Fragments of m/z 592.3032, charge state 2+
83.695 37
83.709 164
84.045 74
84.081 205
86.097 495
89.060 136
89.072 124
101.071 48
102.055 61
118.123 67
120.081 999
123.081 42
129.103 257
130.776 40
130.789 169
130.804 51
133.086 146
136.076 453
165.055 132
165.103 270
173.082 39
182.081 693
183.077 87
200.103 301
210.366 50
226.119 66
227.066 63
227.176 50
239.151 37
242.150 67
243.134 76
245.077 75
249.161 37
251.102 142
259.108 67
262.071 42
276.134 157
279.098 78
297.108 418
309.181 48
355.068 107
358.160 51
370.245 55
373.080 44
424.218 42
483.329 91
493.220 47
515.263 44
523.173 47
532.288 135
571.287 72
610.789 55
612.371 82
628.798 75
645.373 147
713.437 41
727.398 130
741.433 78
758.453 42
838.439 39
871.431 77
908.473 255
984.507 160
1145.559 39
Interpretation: FQKQLLEDY, probability 0.99
Monoisotopic mass: 1182.5921 Da | Intensity explained: 60% | From protein: Nuclear pore complex protein Nup93 (NUP93, Q8N1F7) | Residues: 440-448 | Organism: Homo sapiens | Order taken from the database: F1-Q2, K3-Q4
Fragment ions:
84.045  immonium E-H2O
84.081  immonium K-NH3
86.097  immonium L/I
101.071  immonium Q
102.055  immonium E
120.081  immonium F
136.076  immonium Y
182.081  y(1)
227.066  int(ED-H2O)
227.176  int(LL)
242.150  int(QL)
243.134  int(LE)
245.077  int(ED)
259.108  b(2)-NH3
276.134  b(2)
279.098  y(2)-H2O
297.108  y(2)
358.160  int(LED)
370.245  int(KQL)
483.329  int(KQLL)
515.263  b(4)-NH3
532.288  b(4)
645.373  b(5)
741.433  b(6)-NH3
758.453  b(6)
908.473  y(7)
984.507  b(8)-H2O

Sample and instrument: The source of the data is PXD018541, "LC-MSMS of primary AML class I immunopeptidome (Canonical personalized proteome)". The origin of the sample is Homo sapiens. Conditions of this sample: material: leukemic blasts; clinical group: acute myeloid leukemia; extract: MHC class I peptides. The peptides were measured without protease digestion. Run on Q Exactive HF.